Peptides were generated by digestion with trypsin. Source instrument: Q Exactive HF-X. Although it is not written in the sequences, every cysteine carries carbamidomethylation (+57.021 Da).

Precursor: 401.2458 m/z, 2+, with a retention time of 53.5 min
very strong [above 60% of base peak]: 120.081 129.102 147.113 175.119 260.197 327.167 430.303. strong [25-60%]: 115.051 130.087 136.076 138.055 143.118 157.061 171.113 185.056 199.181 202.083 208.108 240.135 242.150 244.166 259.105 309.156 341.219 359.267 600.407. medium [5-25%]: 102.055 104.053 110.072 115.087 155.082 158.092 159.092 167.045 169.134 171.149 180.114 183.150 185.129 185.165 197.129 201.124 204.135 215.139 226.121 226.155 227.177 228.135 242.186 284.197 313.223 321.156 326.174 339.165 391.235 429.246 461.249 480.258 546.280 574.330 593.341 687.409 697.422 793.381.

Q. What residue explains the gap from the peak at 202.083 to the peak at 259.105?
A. The peaks are 57.022 apart, matching glycine (G) with residue mass 57.021.

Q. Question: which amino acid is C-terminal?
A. Lysine (K)

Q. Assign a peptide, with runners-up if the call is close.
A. SNGIAVLK [near certain]

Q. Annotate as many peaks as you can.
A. 129.102 is y1-H2O; 130.087 is y1-NH3; 147.113 is y1; 185.056 is b2-NH3; 202.083 is b2; 242.150 is GIA internal; 242.186 is y2-H2O; 259.105 is b3; 260.197 is y2; 284.197 is IAV internal; 341.219 is GIAV internal; 359.267 is y3; 430.303 is y4; 600.407 is y6; 697.422 is y7-NH3